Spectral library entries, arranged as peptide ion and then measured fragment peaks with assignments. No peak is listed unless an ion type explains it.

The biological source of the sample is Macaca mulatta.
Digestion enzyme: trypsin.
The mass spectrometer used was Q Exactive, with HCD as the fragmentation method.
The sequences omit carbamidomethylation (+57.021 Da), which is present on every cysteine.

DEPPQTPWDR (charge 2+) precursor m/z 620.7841
- 175.1189/83 = y(1)
- 195.1133/14 = int PP
- 217.0819/101 = a(2)
- 226.1185/31 = int PQ
- 245.0768/84 = b(2)
- 323.1721/23 = int PPQ
- 327.1669/18 = int PQT
- 342.1297/10 = b(3)
- 392.6904/17 = y(6)-H2O++
- 424.2220/19 = int PPQT
- 441.2169/22 = y(7)-H2O++
- 450.2217/190 = y(7)++
- 489.7438/43 = y(8)-H2O++
- 490.2381/19 = y(8)-NH3++
- 498.7484/999 = y(8)++
- 573.2778/100 = y(4)
- 674.3244/68 = y(5)
- 802.3862/36 = y(6)
- 899.4357/174 = y(7)
- 996.4908/72 = y(8)
Conf.: high

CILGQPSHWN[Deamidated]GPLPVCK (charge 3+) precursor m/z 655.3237
- 101.0716/269 = imm(Q)
- 110.0716/119 = imm(H)
- 129.1024/258 = y(1)-H2O
- 130.0867/89 = y(1)-NH3
- 133.0430/106 = a(1)
- 147.1129/324 = y(1)
- 159.0919/277 = imm(W)
- 246.1268/999 = a(2)
- 274.1214/457 = b(2)
- 307.1422/76 = y(2)
- 503.2629/257 = y(4)
- 696.8405/79 = y(12)++
- 697.3429/109 = y(12)++ isotope
- 770.4180/109 = y(7)
- 789.3719/108 = y(14)++
- 845.9255/90 = y(15)++
- 885.4420/107 = y(8)
- 1061.4969/117 = b(9)-H2O
Conf.: high